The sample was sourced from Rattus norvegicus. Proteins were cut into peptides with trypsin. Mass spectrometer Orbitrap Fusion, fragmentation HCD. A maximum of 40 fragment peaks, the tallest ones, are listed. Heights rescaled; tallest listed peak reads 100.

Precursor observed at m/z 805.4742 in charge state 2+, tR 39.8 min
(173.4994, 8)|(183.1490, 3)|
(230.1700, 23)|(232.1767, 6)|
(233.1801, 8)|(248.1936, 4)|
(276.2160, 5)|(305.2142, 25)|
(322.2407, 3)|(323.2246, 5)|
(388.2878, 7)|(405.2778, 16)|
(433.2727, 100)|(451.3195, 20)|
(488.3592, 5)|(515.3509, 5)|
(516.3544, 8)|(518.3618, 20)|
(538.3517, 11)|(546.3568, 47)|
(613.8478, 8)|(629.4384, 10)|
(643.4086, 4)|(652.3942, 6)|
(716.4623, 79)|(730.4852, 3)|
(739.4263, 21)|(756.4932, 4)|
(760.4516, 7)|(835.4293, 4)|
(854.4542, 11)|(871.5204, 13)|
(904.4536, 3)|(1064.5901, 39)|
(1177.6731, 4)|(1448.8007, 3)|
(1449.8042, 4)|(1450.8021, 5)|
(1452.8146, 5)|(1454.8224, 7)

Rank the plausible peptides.
[TMTpro]-QIPIDSNSK[TMTpro]
Match confidence: 99%

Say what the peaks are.
- y1, 451.3195
- y2, 538.3517
- y3, 652.3942
- y4, 739.4263
- y5, 854.4542
- y7, 1064.5901
- y8, 1177.6731
- b1, 433.2727
- b2, 546.3568
- b3, 643.4086
- b4, 756.4932
- b5, 871.5204
- a1, 405.2778
- a2, 518.3618
- tag ion, 305.2142

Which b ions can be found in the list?
b1, b2, b3, b4 and b5.

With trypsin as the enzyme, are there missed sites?
Missed sites: 0.